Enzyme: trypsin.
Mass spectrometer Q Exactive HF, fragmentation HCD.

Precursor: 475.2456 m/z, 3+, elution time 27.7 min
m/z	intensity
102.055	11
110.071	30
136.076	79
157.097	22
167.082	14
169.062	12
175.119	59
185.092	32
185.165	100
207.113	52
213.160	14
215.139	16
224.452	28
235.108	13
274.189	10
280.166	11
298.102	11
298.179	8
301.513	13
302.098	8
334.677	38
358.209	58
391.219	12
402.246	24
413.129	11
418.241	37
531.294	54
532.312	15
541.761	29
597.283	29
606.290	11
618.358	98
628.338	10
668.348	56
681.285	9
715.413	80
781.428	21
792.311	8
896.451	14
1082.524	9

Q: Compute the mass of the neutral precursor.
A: Neutral mass: 1422.715 Da; formula: (m/z − 1.00728) × 3.

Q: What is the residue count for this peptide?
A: 12 residues.

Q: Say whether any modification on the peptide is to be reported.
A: No modification to report.

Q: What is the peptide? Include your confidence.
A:
  VLEGEDLHEQVR (confidence 99%)

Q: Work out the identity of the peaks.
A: 175.12 = y1, 274.19 = y2, 402.25 = y3, 531.29 = y4, 668.35 = y5, 334.68 = y5^2, 781.43 = y6, 391.22 = y6^2, 896.45 = y7, 1082.52 = y9, 541.76 = y9^2, 606.29 = y10^2, 213.16 = b2, 597.28 = y10-18^2, 185.17 = a2, 302.10 = internal GED, 102.06 = imm E, 110.07 = imm H

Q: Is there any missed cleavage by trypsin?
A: Count: 0.

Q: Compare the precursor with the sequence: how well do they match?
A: Using the theoretical m/z of 475.2440, one obtains an error of +3.3 ppm.